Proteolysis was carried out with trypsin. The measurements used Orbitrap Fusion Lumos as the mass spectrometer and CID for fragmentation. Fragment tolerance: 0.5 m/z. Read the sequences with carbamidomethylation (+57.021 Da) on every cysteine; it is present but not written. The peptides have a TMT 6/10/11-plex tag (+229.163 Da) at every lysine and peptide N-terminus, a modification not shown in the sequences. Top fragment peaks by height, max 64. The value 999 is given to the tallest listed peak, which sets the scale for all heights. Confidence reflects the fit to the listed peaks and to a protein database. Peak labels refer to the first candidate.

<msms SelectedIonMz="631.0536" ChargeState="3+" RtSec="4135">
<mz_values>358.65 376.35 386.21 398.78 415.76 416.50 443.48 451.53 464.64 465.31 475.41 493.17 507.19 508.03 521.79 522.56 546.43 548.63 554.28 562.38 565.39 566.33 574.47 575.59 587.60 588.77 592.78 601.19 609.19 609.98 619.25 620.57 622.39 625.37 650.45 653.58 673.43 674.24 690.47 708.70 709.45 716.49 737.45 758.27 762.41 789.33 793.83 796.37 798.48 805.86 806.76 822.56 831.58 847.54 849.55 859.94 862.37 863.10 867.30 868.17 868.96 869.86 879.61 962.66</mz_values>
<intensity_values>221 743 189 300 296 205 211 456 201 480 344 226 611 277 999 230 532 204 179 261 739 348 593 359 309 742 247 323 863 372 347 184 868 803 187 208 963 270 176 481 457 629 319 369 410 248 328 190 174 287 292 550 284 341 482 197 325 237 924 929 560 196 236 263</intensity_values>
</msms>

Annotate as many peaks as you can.
376.35 is y1+; 475.41 is y2+; 546.43 is y3+; 762.41 is y5+; 849.55 is y6+; 962.66 is y7+; 716.49 is b2+; 415.76 is b3++; 465.31 is b4++; 521.79 is b5++; 565.39 is b6++; 609.19 is b7++; 673.43 is b8++; 625.37 is prec-H2O+++

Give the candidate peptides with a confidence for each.
KENVLSSEAVK
Match probability: 99%

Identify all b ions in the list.
b2, b3, b4, b5, b6, b7 and b8.

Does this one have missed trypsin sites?
Missed sites: 1, after K1.

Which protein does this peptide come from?
Very large A-kinase anchor protein (CRYBG3, Q68DQ2), residues 62 to 72.